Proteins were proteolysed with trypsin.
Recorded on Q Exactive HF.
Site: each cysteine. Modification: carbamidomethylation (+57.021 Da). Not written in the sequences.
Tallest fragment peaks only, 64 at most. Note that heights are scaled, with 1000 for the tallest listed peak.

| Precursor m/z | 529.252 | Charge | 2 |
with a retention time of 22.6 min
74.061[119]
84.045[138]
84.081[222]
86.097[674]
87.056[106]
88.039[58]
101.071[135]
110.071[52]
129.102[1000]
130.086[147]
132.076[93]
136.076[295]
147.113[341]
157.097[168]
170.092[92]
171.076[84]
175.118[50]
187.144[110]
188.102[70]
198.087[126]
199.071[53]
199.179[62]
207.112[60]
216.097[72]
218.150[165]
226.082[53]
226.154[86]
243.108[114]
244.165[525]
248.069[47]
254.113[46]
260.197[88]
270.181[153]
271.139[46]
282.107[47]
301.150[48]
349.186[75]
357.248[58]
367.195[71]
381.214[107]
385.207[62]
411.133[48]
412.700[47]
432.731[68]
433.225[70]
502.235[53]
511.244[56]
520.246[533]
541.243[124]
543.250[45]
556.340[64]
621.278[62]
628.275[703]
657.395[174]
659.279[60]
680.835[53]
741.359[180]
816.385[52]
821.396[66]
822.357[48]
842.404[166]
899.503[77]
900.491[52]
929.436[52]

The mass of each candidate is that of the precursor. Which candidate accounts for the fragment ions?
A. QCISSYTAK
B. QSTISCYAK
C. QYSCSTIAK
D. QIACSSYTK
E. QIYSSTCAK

B, QSTISCYAK. The number of matched b and y ions is 4 for A, 9 for B, 3 for C, 2 for D and 3 for E.

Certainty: 99%
Peak identities: 147.113: y1, 218.150: y2, 381.214: y3, 541.243: y4, 628.275: y5, 741.359: y6, 842.404: y7, 929.436: y8, 216.097: b2, 129.102: y1-18, 130.086: y1-17, 412.700: y7-18(2+), 198.087: b2-18, 199.071: b2-17, 659.279: b6-18, 101.071: a1, 188.102: a2, 520.246: p-18(2+), 248.069: SC internal, 411.133: SCY internal, 74.061: imm. T, 84.045: imm. Q-17, 84.081: imm. K-17, 86.097: imm. L/I, 136.076: imm. Y
Likely co-fragmented peptide: GVNQTQALPK, charge 2, m/z 528.30; its peaks: 157.097: b2, 244.165: y2, 271.139: b3, 357.248: y3, 556.340: y5, 657.395: y6